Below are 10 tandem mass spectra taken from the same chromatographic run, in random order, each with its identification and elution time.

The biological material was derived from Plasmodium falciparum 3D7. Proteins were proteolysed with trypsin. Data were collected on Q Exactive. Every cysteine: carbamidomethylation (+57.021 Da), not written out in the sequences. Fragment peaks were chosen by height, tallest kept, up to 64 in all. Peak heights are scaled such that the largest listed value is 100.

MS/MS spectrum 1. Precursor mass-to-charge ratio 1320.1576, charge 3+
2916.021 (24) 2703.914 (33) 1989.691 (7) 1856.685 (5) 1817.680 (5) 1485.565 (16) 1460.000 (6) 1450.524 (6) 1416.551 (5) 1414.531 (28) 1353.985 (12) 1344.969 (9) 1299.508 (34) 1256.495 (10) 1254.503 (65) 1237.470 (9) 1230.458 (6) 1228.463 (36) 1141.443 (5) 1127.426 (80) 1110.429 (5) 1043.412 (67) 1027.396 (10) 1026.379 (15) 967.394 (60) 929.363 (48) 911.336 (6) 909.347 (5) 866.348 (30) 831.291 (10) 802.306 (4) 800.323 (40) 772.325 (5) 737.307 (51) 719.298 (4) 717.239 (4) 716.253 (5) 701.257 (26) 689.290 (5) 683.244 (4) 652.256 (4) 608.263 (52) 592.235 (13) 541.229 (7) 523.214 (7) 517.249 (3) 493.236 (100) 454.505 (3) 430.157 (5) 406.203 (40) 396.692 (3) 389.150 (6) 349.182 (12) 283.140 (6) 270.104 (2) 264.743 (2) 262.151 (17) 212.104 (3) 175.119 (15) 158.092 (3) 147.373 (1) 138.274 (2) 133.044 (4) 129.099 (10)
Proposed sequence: (pyro)-QEGDKCVENPDPTCNENNGGCDADATCTEEDSGSSR
Reliability: confident
Labelled peaks: 133.044 = C(cam) immonium | 158.092 = y1-NH3 | 175.119 = y1 | 212.104 = internal NP | 262.151 = y2 | 270.104 = a3 | 349.182 = y3 | 389.150 = internal CVE | 406.203 = y4 | 493.236 = y5 | 523.214 = b5-H2O | 541.229 = b5 | 608.263 = y6 | 683.244 = b6-H2O | 701.257 = b6 | 719.298 = y7-H2O | 737.307 = y7 | 772.325 = a7 | 800.323 = b7 | 866.348 = y8 | 909.347 = y17++ | 929.363 = b8 | 967.394 = y9 | 1026.379 = b9-NH3 | 1043.412 = b9 | 1127.426 = y10 | 1228.463 = y11 | 1237.470 = b22++ | 1299.508 = y12 | 1414.531 = y13 | 1485.565 = y14 | 1817.680 = y17 | 1856.685 = b16 | 2916.021 = y27
RT: 36.5 min

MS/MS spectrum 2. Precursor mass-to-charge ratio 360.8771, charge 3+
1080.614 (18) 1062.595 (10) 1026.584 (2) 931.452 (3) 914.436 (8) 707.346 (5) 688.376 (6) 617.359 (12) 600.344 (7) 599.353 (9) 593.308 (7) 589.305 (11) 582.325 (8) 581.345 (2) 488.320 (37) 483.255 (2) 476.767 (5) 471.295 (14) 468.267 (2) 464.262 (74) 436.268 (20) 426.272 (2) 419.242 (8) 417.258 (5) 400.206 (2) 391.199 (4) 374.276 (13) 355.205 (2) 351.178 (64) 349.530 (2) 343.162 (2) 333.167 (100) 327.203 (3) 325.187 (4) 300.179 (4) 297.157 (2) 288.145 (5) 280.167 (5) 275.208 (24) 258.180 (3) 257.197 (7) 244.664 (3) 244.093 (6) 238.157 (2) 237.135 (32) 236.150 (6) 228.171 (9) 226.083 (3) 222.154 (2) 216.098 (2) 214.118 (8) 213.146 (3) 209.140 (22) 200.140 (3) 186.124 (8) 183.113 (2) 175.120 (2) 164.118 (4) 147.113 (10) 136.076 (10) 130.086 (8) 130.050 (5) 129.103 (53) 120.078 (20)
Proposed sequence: HVNLENVKK
Reliability: confident
Labelled peaks: 129.103 = y1-H2O | 130.086 = y1-NH3 | 147.113 = y1 | 186.124 = internal VN-CO | 209.140 = a2 | 214.118 = internal VN | 216.098 = internal EN-CO | 226.083 = internal EN-H2O | 228.171 = internal VK | 236.150 = y4-NH3++ | 237.135 = b2 | 244.093 = internal EN | 244.664 = y4++ | 257.197 = y2-H2O | 258.180 = y2-NH3 | 275.208 = y2 | 297.157 = b5++ | 300.179 = y5-H2O++ | 327.203 = internal VNL | 333.167 = b3-H2O | 343.162 = internal ENV | 351.178 = b3 | 355.205 = precursor-NH3+++ | 374.276 = y3 | 436.268 = a4 | 464.262 = b4 | 471.295 = y4-NH3 | 488.320 = y4 | 593.308 = b5 | 599.353 = y5-H2O | 617.359 = y5 | 707.346 = b6 | 1080.614 = precursor
RT: 15.9 min

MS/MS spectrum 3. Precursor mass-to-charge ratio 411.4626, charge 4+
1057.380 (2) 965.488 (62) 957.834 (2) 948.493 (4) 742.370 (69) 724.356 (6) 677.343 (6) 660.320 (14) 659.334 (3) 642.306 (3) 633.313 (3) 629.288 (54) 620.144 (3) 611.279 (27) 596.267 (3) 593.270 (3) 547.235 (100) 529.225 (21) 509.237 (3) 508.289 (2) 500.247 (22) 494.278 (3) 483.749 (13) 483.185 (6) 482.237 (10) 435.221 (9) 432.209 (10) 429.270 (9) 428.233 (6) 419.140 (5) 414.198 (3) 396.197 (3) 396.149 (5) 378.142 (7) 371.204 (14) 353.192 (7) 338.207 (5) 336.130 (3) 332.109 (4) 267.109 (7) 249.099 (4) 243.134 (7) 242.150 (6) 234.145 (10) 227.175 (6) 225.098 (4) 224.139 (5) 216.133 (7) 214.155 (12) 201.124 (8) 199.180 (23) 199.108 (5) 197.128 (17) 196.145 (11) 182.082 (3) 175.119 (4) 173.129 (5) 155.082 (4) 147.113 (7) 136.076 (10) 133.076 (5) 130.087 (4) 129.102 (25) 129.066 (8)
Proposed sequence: KSSEDIQILEEHSK
Reliability: confident
Labelled peaks: 129.102 = y1-H2O | 130.087 = y1-NH3 | 147.113 = y1 | 199.108 = b2-NH3 | 199.180 = internal IL-CO | 214.155 = internal IQ-CO | 216.133 = b2 | 225.098 = internal HS | 227.175 = internal IL | 234.145 = y2 | 242.150 = internal IQ | 243.134 = internal LE | 249.099 = internal EH-H2O | 267.109 = internal EH | 332.109 = internal SED | 353.192 = y3-H2O | 371.204 = y3 | 378.142 = internal EEH-H2O | 396.149 = internal EEH | 414.198 = b4-H2O | 419.140 = internal SSED | 428.233 = y7++ | 432.209 = b4 | 482.237 = y4-H2O | 483.185 = internal EEHS | 483.749 = y8-NH3++ | 500.247 = y4 | 509.237 = internal LEEH | 529.225 = b5-H2O | 547.235 = b5 | 611.279 = y5-H2O | 629.288 = y5 | 642.306 = b6-H2O | 660.320 = b6 | 724.356 = y6-H2O | 742.370 = y6
RT: 29.1 min

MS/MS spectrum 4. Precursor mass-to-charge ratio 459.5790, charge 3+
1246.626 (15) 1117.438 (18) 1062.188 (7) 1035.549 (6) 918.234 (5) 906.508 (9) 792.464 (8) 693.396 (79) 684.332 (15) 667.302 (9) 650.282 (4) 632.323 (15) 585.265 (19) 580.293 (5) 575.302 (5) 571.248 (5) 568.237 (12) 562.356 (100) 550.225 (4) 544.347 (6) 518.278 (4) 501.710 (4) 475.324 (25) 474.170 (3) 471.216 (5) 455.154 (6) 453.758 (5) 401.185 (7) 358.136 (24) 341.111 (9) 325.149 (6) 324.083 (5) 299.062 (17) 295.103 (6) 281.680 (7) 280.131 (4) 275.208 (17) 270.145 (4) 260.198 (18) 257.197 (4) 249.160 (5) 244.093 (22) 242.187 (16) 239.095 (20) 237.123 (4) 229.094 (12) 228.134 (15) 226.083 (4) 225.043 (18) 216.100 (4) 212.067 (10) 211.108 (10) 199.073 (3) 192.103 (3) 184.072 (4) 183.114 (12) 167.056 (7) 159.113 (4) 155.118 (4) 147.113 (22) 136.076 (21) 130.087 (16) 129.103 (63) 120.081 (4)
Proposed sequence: LNNENVMSSLKK
Reliability: confident
Labelled peaks: 129.103 = y1-H2O | 130.087 = y1-NH3 | 147.113 = y1 | 211.108 = b2-NH3 | 216.100 = internal NE-CO | 226.083 = internal NE-H2O | 228.134 = b2 | 229.094 = internal NN | 242.187 = internal LK | 244.093 = internal NE | 257.197 = y2-H2O | 275.208 = y2 | 281.680 = y5++ | 325.149 = b3-NH3 | 358.136 = internal NNE | 453.758 = y8++ | 471.216 = b4 | 475.324 = y4 | 518.278 = y9++ | 544.347 = y5-H2O | 562.356 = y5 | 568.237 = b5-NH3 | 575.302 = y10++ | 585.265 = b5 | 632.323 = y11++ | 667.302 = b6-NH3 | 684.332 = b6 | 693.396 = y6 | 792.464 = y7 | 906.508 = y8 | 1035.549 = y9
RT: 29.5 min

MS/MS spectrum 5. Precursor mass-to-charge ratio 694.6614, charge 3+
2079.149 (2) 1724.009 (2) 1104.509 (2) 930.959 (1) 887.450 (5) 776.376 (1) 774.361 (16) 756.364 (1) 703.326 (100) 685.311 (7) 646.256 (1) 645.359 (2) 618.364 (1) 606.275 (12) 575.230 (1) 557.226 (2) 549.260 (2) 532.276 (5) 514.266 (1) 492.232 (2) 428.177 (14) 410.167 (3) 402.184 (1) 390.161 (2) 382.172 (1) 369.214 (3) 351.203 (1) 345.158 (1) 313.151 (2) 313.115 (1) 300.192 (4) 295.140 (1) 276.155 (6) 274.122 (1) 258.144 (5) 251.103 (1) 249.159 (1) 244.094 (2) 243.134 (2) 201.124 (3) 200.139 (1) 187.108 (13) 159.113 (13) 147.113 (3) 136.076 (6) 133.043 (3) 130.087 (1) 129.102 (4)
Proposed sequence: SVLSYLEDQCLAPGGTDEK
Reliability: confident
Labelled peaks: 129.102 = y1-H2O | 130.087 = y1-NH3 | 133.043 = C(cam) immonium | 136.076 = Y immonium | 147.113 = y1 | 159.113 = a2 | 187.108 = b2 | 201.124 = internal LS | 243.134 = internal LE | 244.094 = internal DQ | 251.103 = internal SY | 258.144 = y2-H2O | 274.122 = internal CL | 276.155 = y2 | 300.192 = b3 | 313.151 = internal PGGT | 345.158 = internal CLA | 369.214 = b4-H2O | 402.184 = internal QCL | 428.177 = internal PGGTD | 492.232 = y4 | 532.276 = b5-H2O | 606.275 = y6 | 645.359 = b6-H2O | 685.311 = y7-H2O | 703.326 = y7 | 774.361 = y8 | 887.450 = y9
RT: 75.5 min

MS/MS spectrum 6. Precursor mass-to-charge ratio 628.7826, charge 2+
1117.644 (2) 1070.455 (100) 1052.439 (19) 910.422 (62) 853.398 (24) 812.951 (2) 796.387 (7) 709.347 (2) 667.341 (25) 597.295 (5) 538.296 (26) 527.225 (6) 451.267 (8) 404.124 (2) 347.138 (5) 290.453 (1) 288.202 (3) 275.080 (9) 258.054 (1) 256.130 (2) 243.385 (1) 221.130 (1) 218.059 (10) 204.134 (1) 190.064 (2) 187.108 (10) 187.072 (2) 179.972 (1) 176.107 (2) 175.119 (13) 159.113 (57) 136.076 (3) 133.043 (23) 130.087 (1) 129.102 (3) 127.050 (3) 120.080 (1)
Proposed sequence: SVCGGEESYIR
Reliability: confident
Labelled peaks: 133.043 = C(cam) immonium | 136.076 = Y immonium | 159.113 = a2 | 175.119 = y1 | 187.072 = internal GE | 187.108 = b2 | 190.064 = internal CG-CO | 218.059 = internal CG | 275.080 = internal CGG | 288.202 = y2 | 347.138 = b3 | 404.124 = internal CGGE | 451.267 = y3 | 527.225 = y9-NH3++ | 538.296 = y4 | 667.341 = y5 | 796.387 = y6 | 853.398 = y7 | 910.422 = y8 | 1052.439 = y9-H2O | 1070.455 = y9
RT: 30.5 min

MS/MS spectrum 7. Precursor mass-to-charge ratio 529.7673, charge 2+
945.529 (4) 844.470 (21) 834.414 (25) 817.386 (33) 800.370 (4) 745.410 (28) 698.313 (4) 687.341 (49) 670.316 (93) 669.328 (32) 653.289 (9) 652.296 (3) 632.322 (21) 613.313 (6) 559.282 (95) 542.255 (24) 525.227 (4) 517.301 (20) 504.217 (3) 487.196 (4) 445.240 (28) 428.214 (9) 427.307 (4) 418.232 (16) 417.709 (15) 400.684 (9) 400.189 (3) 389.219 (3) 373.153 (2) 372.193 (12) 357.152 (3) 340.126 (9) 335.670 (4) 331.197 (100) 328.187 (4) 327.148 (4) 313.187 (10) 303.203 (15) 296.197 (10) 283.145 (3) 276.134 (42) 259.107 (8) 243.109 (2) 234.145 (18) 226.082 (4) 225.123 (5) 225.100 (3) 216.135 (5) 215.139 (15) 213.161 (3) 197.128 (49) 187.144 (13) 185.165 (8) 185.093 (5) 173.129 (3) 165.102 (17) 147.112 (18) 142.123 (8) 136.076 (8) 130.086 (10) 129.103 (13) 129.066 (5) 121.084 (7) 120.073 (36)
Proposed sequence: (pyro)-QIFQNNPSK
Reliability: confident
Labelled peaks: 129.103 = y1-H2O | 130.086 = y1-NH3 | 147.112 = y1 | 185.093 = internal PS | 197.128 = a2 | 216.135 = y2-H2O | 225.123 = b2 | 234.145 = y2 | 243.109 = internal QN | 276.134 = internal FQ | 313.187 = y3-H2O | 331.197 = y3 | 357.152 = internal QNN | 372.193 = b3 | 389.219 = internal IFQ | 417.709 = y7++ | 428.214 = y4-NH3 | 445.240 = y4 | 504.217 = internal FQNN | 542.255 = y5-NH3 | 559.282 = y5 | 669.328 = y6-H2O | 670.316 = y6-NH3 | 687.341 = y6 | 817.386 = y7-NH3 | 834.414 = y7
RT: 47.7 min

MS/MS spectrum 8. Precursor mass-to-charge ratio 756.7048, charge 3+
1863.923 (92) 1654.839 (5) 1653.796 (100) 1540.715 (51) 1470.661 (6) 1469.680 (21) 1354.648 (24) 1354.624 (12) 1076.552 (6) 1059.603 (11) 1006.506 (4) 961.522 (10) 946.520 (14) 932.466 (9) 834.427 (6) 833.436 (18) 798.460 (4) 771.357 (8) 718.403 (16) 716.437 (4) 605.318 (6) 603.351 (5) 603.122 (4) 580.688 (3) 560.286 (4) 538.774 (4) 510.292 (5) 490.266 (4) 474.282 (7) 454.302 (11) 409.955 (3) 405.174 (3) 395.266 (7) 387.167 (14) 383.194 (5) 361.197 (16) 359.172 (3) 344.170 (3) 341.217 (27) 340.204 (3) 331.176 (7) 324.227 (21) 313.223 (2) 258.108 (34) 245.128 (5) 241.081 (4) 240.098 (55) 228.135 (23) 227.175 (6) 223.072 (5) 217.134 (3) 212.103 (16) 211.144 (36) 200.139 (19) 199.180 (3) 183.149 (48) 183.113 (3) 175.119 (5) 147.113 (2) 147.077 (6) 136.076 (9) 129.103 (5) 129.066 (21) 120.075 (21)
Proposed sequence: EQFPILADYDDKDLMIWR
Reliability: confident
Labelled peaks: 136.076 = Y immonium | 175.119 = y1 | 183.149 = internal PI-CO | 199.180 = internal IL-CO | 211.144 = internal PI | 217.134 = internal FP-CO | 227.175 = internal IL | 240.098 = b2-H2O | 241.081 = b2-NH3 | 245.128 = internal FP | 258.108 = b2 | 324.227 = internal PIL | 344.170 = y2-NH3 | 361.197 = y2 | 387.167 = b3-H2O | 395.266 = internal PILA | 405.174 = b3 | 474.282 = y3 | 510.292 = internal PILAD | 538.774 = y8++ | 605.318 = y4 | 718.403 = y5 | 833.436 = y6 | 932.466 = y15++ | 961.522 = y7 | 1076.552 = y8 | 1354.648 = y10 | 1469.680 = y11 | 1540.715 = y12 | 1653.796 = y13 | 1863.923 = y15
RT: 91.2 min

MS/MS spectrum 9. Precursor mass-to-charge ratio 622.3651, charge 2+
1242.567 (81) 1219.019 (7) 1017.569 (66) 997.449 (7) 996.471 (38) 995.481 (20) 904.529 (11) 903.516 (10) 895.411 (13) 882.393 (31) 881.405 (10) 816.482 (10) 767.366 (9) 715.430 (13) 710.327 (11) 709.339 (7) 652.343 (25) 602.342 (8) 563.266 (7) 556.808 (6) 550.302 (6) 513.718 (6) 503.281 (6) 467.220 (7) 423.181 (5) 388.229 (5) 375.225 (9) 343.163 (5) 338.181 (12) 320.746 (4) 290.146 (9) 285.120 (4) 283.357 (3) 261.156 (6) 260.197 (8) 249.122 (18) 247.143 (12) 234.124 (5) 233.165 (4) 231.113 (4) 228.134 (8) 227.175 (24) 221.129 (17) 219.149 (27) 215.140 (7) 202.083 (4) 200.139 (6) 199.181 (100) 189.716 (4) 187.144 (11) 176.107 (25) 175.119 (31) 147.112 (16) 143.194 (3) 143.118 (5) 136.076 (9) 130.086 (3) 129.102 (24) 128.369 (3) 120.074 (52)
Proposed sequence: IINSTLVQDIK
Reliability: confident
Labelled peaks: 129.102 = y1-H2O | 130.086 = y1-NH3 | 147.112 = y1 | 199.181 = a2 | 227.175 = b2 | 260.197 = y2 | 343.163 = internal VQD | 375.225 = y3 | 503.281 = y4 | 602.342 = y5 | 715.430 = y6 | 816.482 = y7 | 903.516 = y8 | 1017.569 = y9
RT: 49.7 min

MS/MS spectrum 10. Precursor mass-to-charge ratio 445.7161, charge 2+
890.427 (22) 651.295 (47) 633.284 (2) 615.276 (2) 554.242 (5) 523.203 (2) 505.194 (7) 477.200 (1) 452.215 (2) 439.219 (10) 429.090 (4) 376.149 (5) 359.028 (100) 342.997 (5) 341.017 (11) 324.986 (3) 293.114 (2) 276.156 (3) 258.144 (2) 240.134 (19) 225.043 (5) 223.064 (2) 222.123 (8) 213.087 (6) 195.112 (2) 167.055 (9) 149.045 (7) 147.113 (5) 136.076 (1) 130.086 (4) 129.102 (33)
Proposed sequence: (pyro)-QKPDYEK
Reliability: confident
Labelled peaks: 129.102 = y1-H2O | 130.086 = y1-NH3 | 136.076 = Y immonium | 147.113 = y1 | 222.123 = b2-H2O | 240.134 = b2 | 258.144 = y2-H2O | 276.156 = y2 | 376.149 = internal PDY | 439.219 = y3 | 452.215 = b4 | 505.194 = internal PDYE | 554.242 = y4 | 615.276 = b5 | 633.284 = y5-H2O | 651.295 = y5 | 890.427 = precursor
RT: 16.8 min